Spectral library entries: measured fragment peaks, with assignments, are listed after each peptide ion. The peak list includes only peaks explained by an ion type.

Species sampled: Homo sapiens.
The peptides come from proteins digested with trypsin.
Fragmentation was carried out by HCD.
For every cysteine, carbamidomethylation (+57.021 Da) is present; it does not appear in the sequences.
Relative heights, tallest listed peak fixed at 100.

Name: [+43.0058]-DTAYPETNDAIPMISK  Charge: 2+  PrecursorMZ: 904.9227
129.102,3% y1-H2O
136.076,8% Y immonium
147.113,2% y1
173.092,2% internal TA
199.107,2% internal PE-CO
227.103,8% internal PE
229.100,2% internal PM
234.145,14% y2
242.077,18% b2-H2O
260.088,27% b2
303.130,6% a3
313.114,53% b3-H2O
328.150,4% internal PET
331.125,100% b3
342.185,3% internal IPM
347.229,6% y3
414.198,2% internal NDAI
442.193,3% internal PETN
494.189,11% b4
557.220,7% internal PETND
575.322,65% y5
628.257,9% internal PETNDA
649.327,3% y12-H2O 2+
658.332,31% y12 2+
688.404,3% y6
739.863,13% y13 2+
759.444,5% y7
874.471,2% y8
988.512,3% y9
1089.560,6% y10
1298.636,2% y12-NH3
1315.656,69% y12
1478.712,4% y13
Match probability: 0.99

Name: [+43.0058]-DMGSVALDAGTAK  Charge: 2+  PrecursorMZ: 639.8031
104.053,73% M immonium
129.102,21% y1-H2O
131.045,7% a1
145.061,7% internal GS
147.113,9% y1
159.040,11% b1
159.076,8% internal GT
171.113,24% internal VA
226.119,12% internal GSV-H2O
244.128,8% internal GSV
290.080,28% b2
347.101,32% b3
416.123,60% b4-H2O
434.133,6% b4
447.256,23% y5
515.192,25% b5-H2O
533.201,6% b5
562.284,38% y6
631.287,6% parent-NH3 2+
631.789,7% parent-NH3 2+ iso1
675.368,48% y7
746.404,100% y8
845.469,47% y9
932.502,27% y10
989.523,39% y11
Match probability: 0.99